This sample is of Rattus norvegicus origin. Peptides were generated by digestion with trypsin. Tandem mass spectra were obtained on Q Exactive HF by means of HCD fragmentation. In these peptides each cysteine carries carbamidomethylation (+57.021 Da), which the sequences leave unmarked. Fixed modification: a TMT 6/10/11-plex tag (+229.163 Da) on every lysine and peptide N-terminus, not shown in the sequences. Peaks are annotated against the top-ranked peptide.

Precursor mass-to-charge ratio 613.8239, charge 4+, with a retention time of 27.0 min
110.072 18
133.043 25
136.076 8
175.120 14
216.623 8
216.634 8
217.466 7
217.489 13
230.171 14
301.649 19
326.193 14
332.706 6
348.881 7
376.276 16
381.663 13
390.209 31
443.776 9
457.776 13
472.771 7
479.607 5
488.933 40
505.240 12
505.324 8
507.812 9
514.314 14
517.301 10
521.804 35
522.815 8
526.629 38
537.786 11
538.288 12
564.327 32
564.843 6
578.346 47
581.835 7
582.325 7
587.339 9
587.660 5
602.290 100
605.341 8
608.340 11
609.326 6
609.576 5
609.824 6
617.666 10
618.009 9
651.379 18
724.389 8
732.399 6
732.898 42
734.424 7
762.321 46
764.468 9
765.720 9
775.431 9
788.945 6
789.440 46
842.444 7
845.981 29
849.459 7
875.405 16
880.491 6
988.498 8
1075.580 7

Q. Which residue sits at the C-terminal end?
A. R = arginine.

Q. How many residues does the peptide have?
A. A total of 16 residues.

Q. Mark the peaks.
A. imm C(cam) (133.043) | imm Y (136.076) | y1 (175.120) | whole tag (230.171) | y5 2+ (301.649) | b5 3+ (348.881) | y6 2+ (381.663) | y3 (390.209) | b8 3+ (488.933) | y4 (505.240) | b5 2+ (522.815) | b9 3+ (526.629) | b10 3+ (564.327) | y5 (602.290) | parent-H2O 4+ (609.326) | parent-H2O 4+ isotope (609.576) | parent-H2O 4+ 2nd isotope (609.824) | b11 3+ (617.666) | b8-NH3 2+ (724.389) | b8 2+ (732.898) | y6 (762.321) | b9 2+ (789.440) | b10 2+ (845.981) | y7 (875.405) | y8 (988.498)

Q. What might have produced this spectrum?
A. KADRDQYELLCPDNTR
Match confidence: confident

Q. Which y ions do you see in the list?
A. y1, y3, y4, y5, y6, y7 and y8.